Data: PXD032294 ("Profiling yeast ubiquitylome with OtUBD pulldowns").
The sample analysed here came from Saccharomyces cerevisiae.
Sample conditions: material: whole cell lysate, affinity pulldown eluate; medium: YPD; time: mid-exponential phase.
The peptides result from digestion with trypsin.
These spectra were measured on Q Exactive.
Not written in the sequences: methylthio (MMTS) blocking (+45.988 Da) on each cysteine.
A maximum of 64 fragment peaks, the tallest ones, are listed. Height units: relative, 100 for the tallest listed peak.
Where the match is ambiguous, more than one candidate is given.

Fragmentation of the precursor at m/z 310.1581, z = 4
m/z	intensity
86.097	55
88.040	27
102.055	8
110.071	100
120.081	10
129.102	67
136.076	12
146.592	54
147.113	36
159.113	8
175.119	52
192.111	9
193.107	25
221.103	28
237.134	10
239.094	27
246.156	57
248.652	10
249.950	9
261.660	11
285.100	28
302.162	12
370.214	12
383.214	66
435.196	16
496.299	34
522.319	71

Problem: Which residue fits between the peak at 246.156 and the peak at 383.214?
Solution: The gap equals 137.058 and corresponds to histidine (H), which has a residue mass of 137.059.

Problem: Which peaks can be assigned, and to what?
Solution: imm L/I at 86.097, imm D at 88.040, imm H at 110.071, y1 at 175.119, y3^2 at 192.111, b2-CH4SO at 221.103, y2 at 246.156, y4^2 at 248.652, b2 at 285.100, y6^2 at 370.214, y3 at 383.214, b4-CH4SO at 435.196, y4 at 496.299

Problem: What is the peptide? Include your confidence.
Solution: HM[+15.9949]VDDKIHAR
Assignment confidence: 99%

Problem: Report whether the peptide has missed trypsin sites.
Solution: 1 left uncut: after K6.

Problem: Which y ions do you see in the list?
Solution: y1, y2, y3, y4 and y6.

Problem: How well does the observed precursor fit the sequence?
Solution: Theory gives m/z 310.1581; the error is then 0.0 ppm.

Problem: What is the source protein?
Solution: DNA-directed RNA polymerase II subunit RPB2 (RPB2, P08518), residues 1097 to 1106.